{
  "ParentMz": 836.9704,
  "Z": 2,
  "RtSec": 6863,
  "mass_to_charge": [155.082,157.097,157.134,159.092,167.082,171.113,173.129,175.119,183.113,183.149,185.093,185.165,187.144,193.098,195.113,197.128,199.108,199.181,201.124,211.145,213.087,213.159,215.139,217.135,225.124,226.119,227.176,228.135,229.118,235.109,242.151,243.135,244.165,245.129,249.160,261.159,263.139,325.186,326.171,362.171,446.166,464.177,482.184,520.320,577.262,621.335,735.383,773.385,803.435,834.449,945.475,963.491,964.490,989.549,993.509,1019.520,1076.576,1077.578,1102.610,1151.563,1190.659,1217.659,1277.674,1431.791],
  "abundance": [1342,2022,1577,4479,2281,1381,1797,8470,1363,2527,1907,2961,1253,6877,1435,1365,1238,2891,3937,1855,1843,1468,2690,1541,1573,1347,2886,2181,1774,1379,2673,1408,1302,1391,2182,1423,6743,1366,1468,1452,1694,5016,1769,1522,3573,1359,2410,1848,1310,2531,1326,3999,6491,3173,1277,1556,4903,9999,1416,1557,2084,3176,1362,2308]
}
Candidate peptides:
1. LQTIDISVMLAEAIR	90%
Modified residues: none
Formula: C73H129N19O23S
Monoisotopic mass: 1671.9229 Da
Error: +2.0 ppm
Share of listed intensity explained: 15%
Neutral mass: 1671.926 Da
Fragment assignments: 175.12 y1, 989.55 y9, 1217.66 y11, 1431.79 y13, 242.15 b2, 225.12 b2-NH3, 325.19 b3-H2O, 326.17 b3-NH3

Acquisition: The biological material was derived from Bombyx mori. Sample conditions: material: whole animal; time: pupa, day 3 post-pupation; stage: pupa. Digestion enzyme: trypsin. The instrument was Orbitrap Exploris 480, and the fragmentation method was HCD.